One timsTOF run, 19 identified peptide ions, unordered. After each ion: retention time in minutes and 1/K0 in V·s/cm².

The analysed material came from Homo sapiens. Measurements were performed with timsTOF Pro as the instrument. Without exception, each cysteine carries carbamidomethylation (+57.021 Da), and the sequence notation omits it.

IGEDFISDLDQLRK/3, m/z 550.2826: 74.1 min, 1/K0 0.805
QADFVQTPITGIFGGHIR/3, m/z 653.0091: 77.4 min, 1/K0 0.950
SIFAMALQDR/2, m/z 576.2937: 64.3 min, 1/K0 0.926
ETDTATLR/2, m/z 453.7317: 17.4 min, 1/K0 0.795
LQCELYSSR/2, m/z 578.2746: 32.0 min, 1/K0 0.891
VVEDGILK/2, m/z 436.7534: 35.9 min, 1/K0 0.781
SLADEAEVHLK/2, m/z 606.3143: 41.7 min, 1/K0 0.942
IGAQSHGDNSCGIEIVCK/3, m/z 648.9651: 37.2 min, 1/K0 0.830
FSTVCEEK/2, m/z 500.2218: 22.0 min, 1/K0 0.839
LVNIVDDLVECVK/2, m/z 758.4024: 86.3 min, 1/K0 1.031
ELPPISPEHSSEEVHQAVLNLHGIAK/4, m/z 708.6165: 64.5 min, 1/K0 0.947
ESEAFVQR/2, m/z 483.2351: 24.2 min, 1/K0 0.825
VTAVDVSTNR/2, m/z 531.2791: 27.2 min, 1/K0 0.852
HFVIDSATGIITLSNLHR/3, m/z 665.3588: 71.4 min, 1/K0 0.977
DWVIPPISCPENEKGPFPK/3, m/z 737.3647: 74.3 min, 1/K0 0.875
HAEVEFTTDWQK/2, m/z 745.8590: 44.9 min, 1/K0 1.002
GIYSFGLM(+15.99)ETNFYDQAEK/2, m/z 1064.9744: 75.4 min, 1/K0 1.194
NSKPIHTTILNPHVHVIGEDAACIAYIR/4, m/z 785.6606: 58.4 min, 1/K0 1.045
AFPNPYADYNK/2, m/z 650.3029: 47.7 min, 1/K0 0.955